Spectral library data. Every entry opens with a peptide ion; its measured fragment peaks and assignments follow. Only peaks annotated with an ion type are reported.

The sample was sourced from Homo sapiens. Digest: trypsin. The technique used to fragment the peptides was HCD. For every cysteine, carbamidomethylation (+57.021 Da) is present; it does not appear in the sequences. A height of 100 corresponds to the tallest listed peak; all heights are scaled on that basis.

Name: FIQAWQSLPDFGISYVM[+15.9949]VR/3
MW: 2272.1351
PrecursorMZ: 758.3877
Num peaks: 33
120.081 35 F immonium
136.076 6 Y immonium
159.092 10 W immonium
175.120 8 y1
213.087 37 int. PD
233.165 19 a2
315.145 11 int. WQ
360.154 10 int. PDF
386.183 12 int. QAW
389.218 28 b3
417.176 15 int. PDFG
421.223 7 y3
460.255 19 b4
520.291 29 y4
530.260 8 int. PDFGI
618.338 6 a5
619.356 14 y5-CH4SO
646.338 8 b5
683.355 34 y5
706.388 60 y6-CH4SO
770.387 100 y6
774.390 9 b6
843.416 16 b7-H2O
861.433 9 b7
876.497 23 y8-CH4SO
883.471 15 y7
940.495 29 y8
974.513 9 b8
1023.566 10 y9-CH4SO
1087.555 12 y9
1202.595 8 y10
1235.648 12 y11-CH4SO
1299.643 20 y11
Reliability: confident, 99%

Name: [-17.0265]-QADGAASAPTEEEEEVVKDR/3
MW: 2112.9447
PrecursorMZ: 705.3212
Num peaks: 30
102.055 9 E immonium
155.082 12 a2
171.113 8 int. PT-CO
173.056 10 int. DG
175.119 21 y1
183.077 28 b2
199.108 11 int. PT
244.093 10 int. ADG
259.093 8 int. EE
298.104 21 b3
355.125 100 b4
398.168 16 a5
418.241 11 y3
426.163 47 b5
497.197 9 b6
517.310 13 y4
616.379 10 y5
681.823 11 y11²⁺
721.352 10 y12-H2O²⁺
730.349 89 y12²⁺
745.421 10 y6
765.868 19 y13²⁺
809.386 12 y14²⁺
844.903 10 y15²⁺
874.466 16 y7
1003.510 16 y8
1132.550 19 y9
1261.594 12 y10
1362.633 11 y11
1459.686 12 y12
Reliability: confident, 99%

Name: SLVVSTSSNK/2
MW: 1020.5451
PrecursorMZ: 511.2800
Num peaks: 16
129.103 17 y1-H2O
130.087 2 y1-NH3
147.113 6 y1
171.149 19 int. VV-CO
173.129 100 a2
199.145 8 int. VV
201.124 76 b2
244.130 2 y2-NH3
261.156 7 y2
300.192 30 b3
435.221 11 y4
536.267 7 y5
623.301 55 y6
705.349 2 y7-NH3
722.369 48 y7
821.440 45 y8
Reliability: confident, 99%

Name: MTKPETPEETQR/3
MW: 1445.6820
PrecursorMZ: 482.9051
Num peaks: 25
175.120 14 y1
199.109 20 int. TP
205.102 13 a2
227.104 30 int. PE
230.152 16 int. TK
233.097 12 b2
303.180 10 y2
328.152 27 int. PET
371.183 25 y6-H2O²⁺
380.188 100 y6²⁺
404.229 30 y3
456.249 13 int. TKPE
515.262 11 y4-H2O
533.272 86 y4
534.755 20 y9-H2O²⁺
543.760 28 y9²⁺
607.812 21 y10²⁺
644.306 28 y5-H2O
662.316 67 y5
670.326 15 b6-H2O
688.338 16 b6
759.368 94 y6
860.422 11 y7
1068.509 12 y9-H2O
1086.516 35 y9
Reliability: confident, 99%